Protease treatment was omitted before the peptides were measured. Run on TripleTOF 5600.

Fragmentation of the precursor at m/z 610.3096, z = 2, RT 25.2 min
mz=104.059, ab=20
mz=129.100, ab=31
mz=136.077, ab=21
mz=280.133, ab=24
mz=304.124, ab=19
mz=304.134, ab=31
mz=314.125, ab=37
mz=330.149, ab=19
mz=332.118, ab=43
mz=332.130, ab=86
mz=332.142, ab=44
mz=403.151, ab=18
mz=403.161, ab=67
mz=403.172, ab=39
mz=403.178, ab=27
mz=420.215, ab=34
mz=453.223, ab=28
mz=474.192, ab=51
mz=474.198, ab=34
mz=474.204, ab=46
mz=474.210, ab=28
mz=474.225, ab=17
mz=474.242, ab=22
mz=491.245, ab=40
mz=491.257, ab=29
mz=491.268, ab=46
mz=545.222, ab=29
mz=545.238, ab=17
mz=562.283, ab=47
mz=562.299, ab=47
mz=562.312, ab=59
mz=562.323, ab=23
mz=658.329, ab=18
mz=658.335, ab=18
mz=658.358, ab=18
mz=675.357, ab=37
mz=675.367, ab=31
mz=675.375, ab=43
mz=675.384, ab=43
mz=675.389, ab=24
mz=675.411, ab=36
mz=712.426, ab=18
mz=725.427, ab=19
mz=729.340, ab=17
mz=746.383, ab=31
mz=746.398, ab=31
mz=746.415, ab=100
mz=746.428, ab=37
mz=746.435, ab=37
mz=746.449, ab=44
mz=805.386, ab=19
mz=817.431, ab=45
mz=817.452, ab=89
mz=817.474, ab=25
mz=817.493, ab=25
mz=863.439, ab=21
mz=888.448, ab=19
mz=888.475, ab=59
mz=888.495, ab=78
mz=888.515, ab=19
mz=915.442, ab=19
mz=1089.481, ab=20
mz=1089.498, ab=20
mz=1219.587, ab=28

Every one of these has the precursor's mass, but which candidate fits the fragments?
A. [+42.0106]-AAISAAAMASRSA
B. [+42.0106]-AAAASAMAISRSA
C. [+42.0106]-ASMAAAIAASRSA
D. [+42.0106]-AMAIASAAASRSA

The answer is [+42.0106]-ASMAAAIAASRSA, option C. Matches (b and y ions) = 3 for A, 1 for B, 13 for C and 5 for D.

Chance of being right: 0.99
Fragment ions:
746.415: y8
817.452: y9
332.130: b3
888.495: y10
403.161: b4
562.299: y6
474.204: b5
675.375: y7
314.125: b3-18
420.215: y4
304.134: a3
491.257: y5
403.178: y4-17
1089.498: y12-17
658.329: b7
658.358: y7-17
545.238: b6
729.340: b8
474.225: y5-17